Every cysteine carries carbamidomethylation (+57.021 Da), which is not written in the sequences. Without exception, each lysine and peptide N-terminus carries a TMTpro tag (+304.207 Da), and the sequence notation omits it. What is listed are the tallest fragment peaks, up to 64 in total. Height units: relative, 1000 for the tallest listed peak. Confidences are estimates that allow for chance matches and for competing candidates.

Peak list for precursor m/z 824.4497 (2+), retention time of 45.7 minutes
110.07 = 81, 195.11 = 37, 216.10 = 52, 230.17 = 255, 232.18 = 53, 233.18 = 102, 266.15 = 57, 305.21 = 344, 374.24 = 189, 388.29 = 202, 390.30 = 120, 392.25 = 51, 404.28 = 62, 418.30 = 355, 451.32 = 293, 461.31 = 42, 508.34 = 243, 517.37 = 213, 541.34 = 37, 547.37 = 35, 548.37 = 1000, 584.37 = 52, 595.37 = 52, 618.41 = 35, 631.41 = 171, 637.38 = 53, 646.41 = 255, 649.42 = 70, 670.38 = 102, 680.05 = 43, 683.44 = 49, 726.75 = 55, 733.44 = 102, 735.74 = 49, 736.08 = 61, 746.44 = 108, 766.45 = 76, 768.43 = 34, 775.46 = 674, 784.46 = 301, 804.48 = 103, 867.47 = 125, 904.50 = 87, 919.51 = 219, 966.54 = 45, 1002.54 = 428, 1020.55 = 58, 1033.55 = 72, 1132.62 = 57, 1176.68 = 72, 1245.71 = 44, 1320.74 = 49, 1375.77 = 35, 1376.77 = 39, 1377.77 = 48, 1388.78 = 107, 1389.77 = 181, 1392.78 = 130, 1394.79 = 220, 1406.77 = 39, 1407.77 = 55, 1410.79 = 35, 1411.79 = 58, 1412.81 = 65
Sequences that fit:
  LVESADT[Phospho]PK	99%
Modifications: phosphorylation on T7
Monoisotopic mass: 1646.8777 Da
Mass error: +4.3 ppm
Explained intensity: 54%
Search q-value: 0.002
Neutral mass: 1646.885 Da
Fragment assignments:
m/z 305.21: cleaved tag
m/z 390.30: a1
m/z 418.30: b1
m/z 451.32: y1
m/z 517.37: b2
m/z 548.37: y2
m/z 618.41: a3
m/z 631.41: y3-H3PO4
m/z 646.41: b3
m/z 733.44: b4
m/z 746.44: y4-H3PO4
m/z 775.46: prec-H3PO4++
m/z 804.48: b5
m/z 904.50: y6-H3PO4
m/z 919.51: b6
m/z 1002.54: b7-H3PO4
m/z 1033.55: y7-H3PO4
m/z 1132.62: y8-H3PO4

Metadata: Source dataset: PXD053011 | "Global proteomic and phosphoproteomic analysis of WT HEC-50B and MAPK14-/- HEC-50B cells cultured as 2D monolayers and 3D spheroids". Sample origin: Homo sapiens. For digestion, trypsin was used. Instrument: Orbitrap Exploris 480, HCD.